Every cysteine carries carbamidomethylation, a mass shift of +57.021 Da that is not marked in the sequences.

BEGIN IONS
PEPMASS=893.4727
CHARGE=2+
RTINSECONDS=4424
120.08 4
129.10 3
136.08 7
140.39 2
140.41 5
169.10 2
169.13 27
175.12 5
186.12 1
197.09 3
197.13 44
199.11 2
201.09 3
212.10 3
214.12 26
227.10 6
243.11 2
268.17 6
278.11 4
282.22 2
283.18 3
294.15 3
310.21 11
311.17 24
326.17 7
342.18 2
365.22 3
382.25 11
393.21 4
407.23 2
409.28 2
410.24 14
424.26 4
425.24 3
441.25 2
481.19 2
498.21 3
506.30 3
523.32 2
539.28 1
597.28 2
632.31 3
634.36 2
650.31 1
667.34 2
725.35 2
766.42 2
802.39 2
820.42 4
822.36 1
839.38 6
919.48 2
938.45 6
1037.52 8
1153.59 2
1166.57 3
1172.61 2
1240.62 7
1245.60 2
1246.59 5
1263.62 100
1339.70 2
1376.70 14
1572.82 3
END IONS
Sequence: VNPVIPEVVNQVCYR
ID confidence: 0.99
Formula: C79H128N22O23S
Precursor mass error: +3.6 ppm
Share of listed intensity explained: 86%
Bond coverage: 12 of 14
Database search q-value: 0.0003
Protein match: Aspartate ammonia-lyase, putative (TDE_1993, Q73L72)
Protein positions: 323-337
Measured neutral mass: 1784.931 Da
Order taken from the database: V1-N2, C13-Y14
Marked peaks: 175.12 [y1 +R]; 498.21 [y3 +CY]; 597.28 [y4 +V]; 725.35 [y5 +Q]; 839.38 [y6 +N]; 938.45 [y7 +V]; 1037.52 [y8 +V]; 1166.57 [y9 +E]; 1263.62 [y10 +P]; 632.31 [y10^2]; 1376.70 [y11 +I]; 1572.82 [y13 +PV]; 214.12 [b2 +VN]; 311.17 [b3 +P]; 410.24 [b4 +V]; 523.32 [b5 +I]; 481.19 [y3-NH3]; 822.36 [y6-NH3]; 1245.60 [y10-H2O]; 1246.59 [y10-NH3]; 197.09 [b2-NH3]; 294.15 [b3-NH3]; 393.21 [b4-NH3]; 506.30 [b5-NH3]; 186.12 [a2]; 283.18 [a3]; 382.25 [a4]; 169.13 [int PV-CO]; 197.13 [int PV]; 199.11 [int PE-CO]; 212.10 [int NP]; 227.10 [int PE]; 243.11 [int NQ]; 310.21 [int PVI]; 326.17 [int PEV]; 342.18 [int VNQ]; 424.26 [int NPVI]; 425.24 [int PEVV]; 441.25 [int VVNQ]; 539.28 [int PEVVN]; 667.34 [int PEVVNQ]; 136.08 [immonium Y]
Probably mixed in: AVYNVSSFVGESVSSVR [z=2] - 634.36 [y6]; 820.42 [y8]; 919.48 [y9]; 1153.59 [y11]; 1240.62 [y12]

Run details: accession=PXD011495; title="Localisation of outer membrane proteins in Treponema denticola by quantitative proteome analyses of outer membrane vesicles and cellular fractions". The sample derives from Treponema denticola ATCC 35405. Sample conditions: strain: ATCC 35405. The digesting enzyme was trypsin. The fragmentation method was HCD, and the measurements were made on Q Exactive.